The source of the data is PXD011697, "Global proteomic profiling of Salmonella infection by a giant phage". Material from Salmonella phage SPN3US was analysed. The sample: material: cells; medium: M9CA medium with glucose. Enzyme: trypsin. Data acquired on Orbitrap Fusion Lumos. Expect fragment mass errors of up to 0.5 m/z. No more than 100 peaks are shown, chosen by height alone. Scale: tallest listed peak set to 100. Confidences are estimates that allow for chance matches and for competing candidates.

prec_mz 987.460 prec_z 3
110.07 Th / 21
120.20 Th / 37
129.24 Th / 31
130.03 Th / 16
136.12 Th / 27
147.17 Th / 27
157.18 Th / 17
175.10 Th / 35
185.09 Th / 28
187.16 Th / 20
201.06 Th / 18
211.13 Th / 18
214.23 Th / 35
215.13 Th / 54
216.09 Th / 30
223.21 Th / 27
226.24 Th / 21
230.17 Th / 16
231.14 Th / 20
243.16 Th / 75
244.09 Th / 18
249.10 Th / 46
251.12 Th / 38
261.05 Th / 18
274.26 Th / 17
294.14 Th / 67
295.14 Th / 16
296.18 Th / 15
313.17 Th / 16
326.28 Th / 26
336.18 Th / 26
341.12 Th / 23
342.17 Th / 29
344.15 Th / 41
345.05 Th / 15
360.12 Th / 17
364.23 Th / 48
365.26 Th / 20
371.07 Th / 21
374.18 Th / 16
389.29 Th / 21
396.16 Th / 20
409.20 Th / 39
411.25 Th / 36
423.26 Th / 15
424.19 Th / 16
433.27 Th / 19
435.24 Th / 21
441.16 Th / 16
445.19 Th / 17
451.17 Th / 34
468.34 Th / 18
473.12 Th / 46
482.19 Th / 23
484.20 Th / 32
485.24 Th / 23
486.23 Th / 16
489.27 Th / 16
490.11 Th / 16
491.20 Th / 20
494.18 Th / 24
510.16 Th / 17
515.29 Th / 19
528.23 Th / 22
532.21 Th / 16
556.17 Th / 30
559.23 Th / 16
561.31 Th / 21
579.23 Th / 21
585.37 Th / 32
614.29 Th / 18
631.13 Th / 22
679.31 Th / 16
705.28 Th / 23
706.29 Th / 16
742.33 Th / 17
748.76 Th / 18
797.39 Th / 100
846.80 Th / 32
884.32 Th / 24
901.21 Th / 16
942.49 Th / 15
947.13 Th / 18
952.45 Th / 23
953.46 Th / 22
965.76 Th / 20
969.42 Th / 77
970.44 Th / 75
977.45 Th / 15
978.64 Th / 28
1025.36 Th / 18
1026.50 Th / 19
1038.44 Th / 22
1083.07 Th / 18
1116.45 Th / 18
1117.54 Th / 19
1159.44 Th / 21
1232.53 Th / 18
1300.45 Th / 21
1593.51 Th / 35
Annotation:
- y1 +K, 147.17
- y2 +F, 294.14
- y3 +D, 409.20
- y4 +F, 556.17
- y7 +TNL, 884.32
- y9 +C[Carbamidomethyl]D, 1159.44
- y11 2+ +HL, 705.28
- y12 2+ +S, 748.76
- y13 2+ +P, 797.39
- y13 3+, 532.21
- y14 2+ +V, 846.80
- y18 2+, 1083.07
- b2 +IE, 243.16
- b3 +T, 344.15
- b4 +M[Oxidation], 491.20
- b10 2+, 585.37
- b9-NH3, 1038.44
- a2, 215.13
- immonium H, 110.07
- immonium F, 120.20
Best candidate: IETM[Oxidation]FSAMQNVVPSHLC[Carbamidomethyl]DTNLFDFK, secure
Elemental formula: C130H198N32O41S3; Calculated mass: 2959.3554 Da; Bonds covered: 15 of 24; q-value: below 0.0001; Neutral mass: 2959.358 Da